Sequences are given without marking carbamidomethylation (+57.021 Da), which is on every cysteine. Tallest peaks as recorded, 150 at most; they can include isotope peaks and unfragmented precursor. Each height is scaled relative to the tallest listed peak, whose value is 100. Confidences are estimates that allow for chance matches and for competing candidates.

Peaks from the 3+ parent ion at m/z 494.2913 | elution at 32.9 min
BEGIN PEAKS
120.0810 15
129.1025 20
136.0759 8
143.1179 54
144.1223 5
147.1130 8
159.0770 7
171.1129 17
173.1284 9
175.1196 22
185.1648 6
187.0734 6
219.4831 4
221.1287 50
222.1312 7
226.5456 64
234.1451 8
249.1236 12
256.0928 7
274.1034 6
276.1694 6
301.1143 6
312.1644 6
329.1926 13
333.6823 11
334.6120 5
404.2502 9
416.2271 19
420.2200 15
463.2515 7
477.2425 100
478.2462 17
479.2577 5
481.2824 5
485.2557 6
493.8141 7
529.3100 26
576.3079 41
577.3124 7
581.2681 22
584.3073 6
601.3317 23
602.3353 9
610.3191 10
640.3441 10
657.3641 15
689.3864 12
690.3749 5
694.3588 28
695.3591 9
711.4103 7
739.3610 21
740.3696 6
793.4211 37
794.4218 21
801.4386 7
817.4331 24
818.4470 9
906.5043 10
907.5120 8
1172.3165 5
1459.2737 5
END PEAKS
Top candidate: VNKVVGNIQLSPGR
Est. probability: 0.90
Modified residues: none
Molecular formula: C64H113N21O19
Monoisotopic mass: 1479.8522 Da
Explained intensity: 12%
Backbone bonds with an ion: 6 of 13
Protein: DUF1692-domain-containing protein (FOMPIDRAFT_1025000, S8F7A8)
Location: 208-221
Residues the ladder does not order: V1-N7, P12-G13
Peak labels:
  529.3100 y(5)
  175.1196 y(1)
  416.2271 y(4)
  657.3641 y(6)
  329.1926 y(3)
  640.3441 y(6)-17
  711.4103 b(7)
  312.1644 y(3)-17
Likely interfering peptide: SQVHEIVLVGGSTR (3+, m/z 494.61): y(4) 420.2200, y(5) 477.2425, y(6) 576.3079, b(5) 581.2681, b(7) 793.4211, b(8) 906.5043

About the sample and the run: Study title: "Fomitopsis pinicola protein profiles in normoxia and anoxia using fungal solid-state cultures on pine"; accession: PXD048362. Species of origin: Fomitopsis pinicola. Digestion protease: trypsin. For these measurements the instrument was Orbitrap Exploris 480.